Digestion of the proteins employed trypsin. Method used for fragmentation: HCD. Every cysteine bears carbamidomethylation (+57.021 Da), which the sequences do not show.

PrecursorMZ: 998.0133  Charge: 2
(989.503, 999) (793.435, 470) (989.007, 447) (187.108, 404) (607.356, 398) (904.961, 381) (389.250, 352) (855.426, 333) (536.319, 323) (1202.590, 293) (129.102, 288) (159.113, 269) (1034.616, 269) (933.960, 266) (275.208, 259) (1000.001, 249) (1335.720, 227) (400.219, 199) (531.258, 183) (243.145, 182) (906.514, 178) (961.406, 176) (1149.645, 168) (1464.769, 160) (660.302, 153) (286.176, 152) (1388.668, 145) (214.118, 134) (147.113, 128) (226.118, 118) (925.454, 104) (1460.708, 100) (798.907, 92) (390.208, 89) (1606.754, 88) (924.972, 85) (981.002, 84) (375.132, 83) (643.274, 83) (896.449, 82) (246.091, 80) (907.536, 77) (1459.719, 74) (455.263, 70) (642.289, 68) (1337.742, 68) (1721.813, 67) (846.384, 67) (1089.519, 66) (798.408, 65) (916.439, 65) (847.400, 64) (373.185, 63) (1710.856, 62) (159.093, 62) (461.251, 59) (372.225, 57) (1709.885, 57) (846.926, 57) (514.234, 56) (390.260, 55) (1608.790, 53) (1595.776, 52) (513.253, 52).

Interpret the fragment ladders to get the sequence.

Precursor at m/z 998.0133 and 2+, hence neutral mass 1994.012 Da.

The y ladder begins at 19.018 (water plus a proton) and is read from the C-terminus:
y1 147.113: +128.095 = K
y2 275.208: +128.095 = K
y3 389.250: +114.042 = N
y4 536.319: +147.069 = F
y5 607.356: +71.037 = A
y6 793.435: +186.079 = W
y7 906.514: +113.079 = L/I
y8 1034.616: +128.102 = K
y9 1149.645: +115.029 = D
y10 1335.720: +186.075 = W
y11 1464.769: +129.049 = E
Spacing between the final y ion and MH+: 530.25 = a stretch of undetermined residues

In the b series, reading runs from the N-terminus and begins at a proton (1.007):
b2 187.108: +186.101 = a mass that would fit S + V
b3 286.176: +99.068 = V
b4 400.219: +114.043 = N
b5 531.258: +131.039 = M
b6 660.302: +129.044 = E
b7 846.384: +186.082 = W
b8 961.406: +115.022 = D
b10 1202.590: +241.184 = a mass that would fit K + L/I
b11 1388.668: +186.078 = W

These singly charged ions give only part of the sequence: [186.101]VNMEWDKLWAFNKK. L = Leu or Ile.

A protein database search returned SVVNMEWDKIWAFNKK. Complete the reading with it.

SV accounts for the 186.101 gap (calc. 186.100).
Its calculated mass is 1994.008 Da, and the precursor gives 1994.012.

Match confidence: 0.99
Matched peaks:
precursor-NH3²⁺: 989.503
y6: 793.435
precursor-H2O²⁺: 989.007
b2: 187.108
y5: 607.356
y14²⁺: 904.961
y3: 389.250
y13²⁺: 855.426
y4: 536.319
b10: 1202.590
y1-H2O: 129.102
a2: 159.113
y8: 1034.616
y2: 275.208
y10: 1335.720
b4: 400.219
b5: 531.258
int(NK): 243.145
y7: 906.514
b8: 961.406
y9: 1149.645
y11: 1464.769
b6: 660.302
b3: 286.176
b11: 1388.668
int(VN): 214.118
y1: 147.113
y12²⁺ isotope: 798.907
int(NME): 375.132
b6-NH3: 643.274
y14-NH3²⁺: 896.449
int(NM): 246.091
b6-H2O: 642.289
b7: 846.384
y12²⁺: 798.408
b15-NH3²⁺: 916.439
W immonium: 159.093
int(AFNK): 461.251
y3-NH3: 372.225
b5-NH3: 514.234
b5-H2O: 513.253